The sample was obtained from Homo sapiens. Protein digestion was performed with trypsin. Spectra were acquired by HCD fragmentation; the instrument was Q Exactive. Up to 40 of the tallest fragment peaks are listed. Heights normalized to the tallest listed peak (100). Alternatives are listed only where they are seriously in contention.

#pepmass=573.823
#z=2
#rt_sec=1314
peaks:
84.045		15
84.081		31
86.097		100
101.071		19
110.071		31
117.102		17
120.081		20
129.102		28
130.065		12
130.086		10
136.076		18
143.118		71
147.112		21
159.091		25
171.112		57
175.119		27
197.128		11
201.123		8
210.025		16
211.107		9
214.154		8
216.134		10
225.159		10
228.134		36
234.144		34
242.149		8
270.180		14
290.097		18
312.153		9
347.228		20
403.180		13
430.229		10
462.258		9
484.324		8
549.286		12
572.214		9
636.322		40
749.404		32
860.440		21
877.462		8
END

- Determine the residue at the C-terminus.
  The residue is lysine (K).

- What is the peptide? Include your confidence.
  1. GLVQLSSDLSK - high

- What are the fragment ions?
  84.05 (Q-NH3 immonium), 84.08 (K-NH3 immonium), 86.10 (L/I immonium), 101.07 (Q immonium), 129.10 (y1-H2O), 130.09 (y1-NH3), 143.12 (a2), 147.11 (y1), 171.11 (b2), 201.12 (internal-LS), 214.15 (internal-QL-CO), 216.13 (y2-H2O), 228.13 (internal-VQ), 234.14 (y2), 242.15 (internal-QL), 270.18 (b3), 290.10 (internal-SSD), 347.23 (y3), 403.18 (internal-LSSD), 430.23 (y8-H2O^2), 462.26 (y4), 549.29 (y5), 636.32 (y6), 749.40 (y7), 860.44 (y8-NH3), 877.46 (y8)